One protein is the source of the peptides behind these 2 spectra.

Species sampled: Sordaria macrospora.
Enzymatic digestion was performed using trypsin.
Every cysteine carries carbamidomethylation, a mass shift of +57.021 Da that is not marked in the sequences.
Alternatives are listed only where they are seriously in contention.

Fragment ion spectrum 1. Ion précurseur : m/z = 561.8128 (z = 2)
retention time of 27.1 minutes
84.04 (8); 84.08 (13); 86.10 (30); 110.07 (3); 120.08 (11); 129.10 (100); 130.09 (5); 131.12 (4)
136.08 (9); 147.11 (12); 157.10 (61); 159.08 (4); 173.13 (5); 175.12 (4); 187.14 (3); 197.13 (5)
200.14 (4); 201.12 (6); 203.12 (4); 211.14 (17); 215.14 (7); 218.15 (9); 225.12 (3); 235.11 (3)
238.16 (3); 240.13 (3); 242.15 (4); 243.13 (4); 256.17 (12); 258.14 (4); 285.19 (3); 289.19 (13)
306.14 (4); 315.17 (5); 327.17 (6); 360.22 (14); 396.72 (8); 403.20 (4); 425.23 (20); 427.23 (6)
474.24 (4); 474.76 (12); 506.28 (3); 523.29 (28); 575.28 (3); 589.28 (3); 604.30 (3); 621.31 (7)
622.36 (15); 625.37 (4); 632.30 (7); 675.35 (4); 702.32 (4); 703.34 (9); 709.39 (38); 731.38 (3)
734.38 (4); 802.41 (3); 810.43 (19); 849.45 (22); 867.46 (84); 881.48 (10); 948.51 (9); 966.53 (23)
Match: GVVGTSVYAAAK (confidence 99%)
Peak assignments: 129.10 is a2, 867.46 is y9, 157.10 is b2, 709.39 is y7, 523.29 is y5, 966.53 is y10, 849.45 is y9-H2O, 425.23 is y9-H2O++, 810.43 is y8, 622.36 is y6, 360.22 is y4, 84.08 is Imm-K-NH3, 289.19 is y3, 474.76 is y10-H2O++, 147.11 is y1, 256.17 is b3, 136.08 is Imm-Y, 218.15 is y2, 948.51 is y10-H2O, 396.72 is y8-H2O++, 201.12 is y2-NH3, 130.09 is y1-NH3, 306.14 is int YAA, 258.14 is int VGT, 200.14 is y2-H2O, 159.08 is int GT, 235.11 is int YA, 240.13 is int VGT-H2O, 238.16 is b3-H2O

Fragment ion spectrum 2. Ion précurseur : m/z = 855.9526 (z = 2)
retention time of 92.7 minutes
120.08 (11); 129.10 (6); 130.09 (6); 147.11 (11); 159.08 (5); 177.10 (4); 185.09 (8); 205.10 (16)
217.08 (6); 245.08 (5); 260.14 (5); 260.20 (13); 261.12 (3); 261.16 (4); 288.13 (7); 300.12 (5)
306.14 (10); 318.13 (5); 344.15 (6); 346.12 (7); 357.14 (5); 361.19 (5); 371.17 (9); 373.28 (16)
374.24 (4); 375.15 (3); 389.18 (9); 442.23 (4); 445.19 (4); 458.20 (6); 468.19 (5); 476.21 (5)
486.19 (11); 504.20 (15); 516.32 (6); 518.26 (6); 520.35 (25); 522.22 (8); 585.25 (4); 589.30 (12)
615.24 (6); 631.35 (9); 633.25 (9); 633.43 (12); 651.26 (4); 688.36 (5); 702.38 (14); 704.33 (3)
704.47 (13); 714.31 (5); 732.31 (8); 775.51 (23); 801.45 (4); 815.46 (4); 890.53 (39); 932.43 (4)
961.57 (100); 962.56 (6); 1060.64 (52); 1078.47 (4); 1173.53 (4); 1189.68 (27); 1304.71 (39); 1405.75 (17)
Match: FGTTDEVADAALFLIK (confidence 99%)
Peak assignments: 961.57 is y9, 1060.64 is y10, 1304.71 is y12, 890.53 is y8, 1189.68 is y11, 520.35 is y4, 775.51 is y7, 1405.75 is y13, 373.28 is y3, 205.10 is b2, 504.20 is b5-H2O, 704.47 is y6, 260.20 is y2, 633.43 is y5, 147.11 is y1, 306.14 is b3, 389.18 is b4-H2O, 633.25 is b6-H2O, 522.22 is b5, 732.31 is b7-H2O, 288.13 is b3-H2O, 346.12 is int TDE, 217.08 is int TD, 130.09 is y1-NH3, 129.10 is y1-H2O, 159.08 is int GT, 300.12 is int TTD-H2O, 318.13 is int TTD, 245.08 is int DE, 177.10 is a2, 651.26 is b6, 1078.47 is b11, 261.16 is int LF, 1173.53 is b12-H2O, 445.19 is int TDEV, 374.24 is int LFL, 375.15 is int GTTD

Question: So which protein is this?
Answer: Uncharacterized protein (SMACR_07256, A0A8S8ZPH2).

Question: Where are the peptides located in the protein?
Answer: GVVGTSVYAAAK (212-223), FGTTDEVADAALFLIK (274-289).

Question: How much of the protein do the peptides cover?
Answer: Coverage by residue: 28 of 307 (9%).